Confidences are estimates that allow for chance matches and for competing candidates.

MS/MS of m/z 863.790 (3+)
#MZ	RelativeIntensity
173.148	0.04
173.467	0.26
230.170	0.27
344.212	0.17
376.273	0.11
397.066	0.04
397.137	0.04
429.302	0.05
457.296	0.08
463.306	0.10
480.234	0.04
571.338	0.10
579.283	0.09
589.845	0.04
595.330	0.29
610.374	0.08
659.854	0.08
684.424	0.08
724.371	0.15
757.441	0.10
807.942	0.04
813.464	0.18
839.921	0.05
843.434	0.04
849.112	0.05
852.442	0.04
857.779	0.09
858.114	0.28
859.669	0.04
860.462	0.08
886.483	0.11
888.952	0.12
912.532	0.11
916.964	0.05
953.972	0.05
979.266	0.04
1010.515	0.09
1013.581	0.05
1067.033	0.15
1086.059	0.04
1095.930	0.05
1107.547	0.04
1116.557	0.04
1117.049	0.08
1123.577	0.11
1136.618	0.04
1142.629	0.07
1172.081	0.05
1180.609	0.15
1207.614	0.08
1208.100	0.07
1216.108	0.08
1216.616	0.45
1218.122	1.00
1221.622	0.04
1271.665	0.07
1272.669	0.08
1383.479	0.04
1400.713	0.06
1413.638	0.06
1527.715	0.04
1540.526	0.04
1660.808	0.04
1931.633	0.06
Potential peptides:
- [TMT6plex]-NINLEVTEEEFREFFSK[TMT6plex]: very strong
PTMs: a TMT 6/10/11-plex tag on the N-terminus and a TMT 6/10/11-plex tag on K17
Theoretical neutral mass: 2588.3528 Da
Bond coverage: 15 of 16
Protein match: Polyadenylate-binding protein (CTHT_0042990, G0SAP2)
Residues: 255-271
Taxon: Chaetomium thermophilum
Observed mass: 2588.348 Da
Fragment annotation:
ion	m/z
whole tag	230.170
b1	344.212
y1	376.273
a2	429.302
b2	457.296
y2	463.306
b3	571.338
y7(2+)	595.330
y3	610.374
y8(2+)	659.854
b4	684.424
y9(2+)	724.371
y4	757.441
b5	813.464
b12-18(2+)	843.434
b12(2+)	852.442
precursor-18(3+)	857.779
precursor-17(3+)	858.114
y5	886.483
y12(2+)	888.952
b6	912.532
b13(2+)	916.964
b7	1013.581
y15(2+)	1067.033
b16(2+)	1107.547
y16(2+)	1123.577
b8	1142.629
b9	1271.665
b9+i	1272.669
b10	1400.713
y11-17	1660.808

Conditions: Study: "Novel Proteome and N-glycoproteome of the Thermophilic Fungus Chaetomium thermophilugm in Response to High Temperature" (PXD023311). Material from Thermochaetoides thermophila was analysed. Recorded for this sample: strain: CGMCC 3.17990; material: mycelium; medium: CCM medium; time: 3 days growth; temperature: 30, 50 and 55 °C mixed in one TMT set; fraction: 1. The peptides result from digestion with trypsin. Data were collected with HCD fragmentation on Q Exactive Plus.